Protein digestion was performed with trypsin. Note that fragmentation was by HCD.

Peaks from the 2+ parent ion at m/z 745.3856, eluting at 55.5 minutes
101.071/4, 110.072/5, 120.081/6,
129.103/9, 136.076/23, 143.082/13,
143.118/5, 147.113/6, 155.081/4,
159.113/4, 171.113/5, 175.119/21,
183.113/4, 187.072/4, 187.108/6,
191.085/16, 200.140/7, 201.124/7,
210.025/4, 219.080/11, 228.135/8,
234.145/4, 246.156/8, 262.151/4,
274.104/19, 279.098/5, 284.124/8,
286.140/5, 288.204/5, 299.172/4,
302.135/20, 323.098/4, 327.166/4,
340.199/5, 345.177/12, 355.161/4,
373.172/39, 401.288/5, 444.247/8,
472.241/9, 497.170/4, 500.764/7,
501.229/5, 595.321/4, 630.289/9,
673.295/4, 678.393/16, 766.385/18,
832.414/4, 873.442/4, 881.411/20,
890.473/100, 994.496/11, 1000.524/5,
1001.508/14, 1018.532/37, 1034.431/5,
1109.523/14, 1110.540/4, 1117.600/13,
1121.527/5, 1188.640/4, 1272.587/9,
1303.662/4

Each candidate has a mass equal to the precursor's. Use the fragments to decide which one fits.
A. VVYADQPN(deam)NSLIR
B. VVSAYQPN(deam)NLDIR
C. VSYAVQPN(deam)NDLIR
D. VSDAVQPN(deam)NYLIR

D. A count of matched b and y ions gives 3 for A, 2 for B, 5 for C and 13 for D.

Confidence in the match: 98%
Fragment assignments: 175.12: y1+ | 288.20: y2+ | 401.29: y3+ | 678.39: y5+ | 890.47: y7+ | 1018.53: y8+ | 1117.60: y9+ | 1188.64: y10+ | 1303.66: y11+ | 187.11: b2+ | 302.14: b3+ | 373.17: b4+ | 472.24: b5+ | 873.44: y7-NH3+ | 1001.51: y8-NH3+ | 284.12: b3-H2O+ | 355.16: b4-H2O+ | 159.11: a2+ | 345.18: a4+ | 444.25: a5+ | 143.12: internal AV-CO | 171.11: internal AV | 187.07: internal DA | 200.14: internal VQ-CO | 228.14: internal VQ | 274.10: internal SDA | 286.14: internal DAV | 299.17: internal AVQ | 101.07: Imm-Q | 136.08: Imm-Y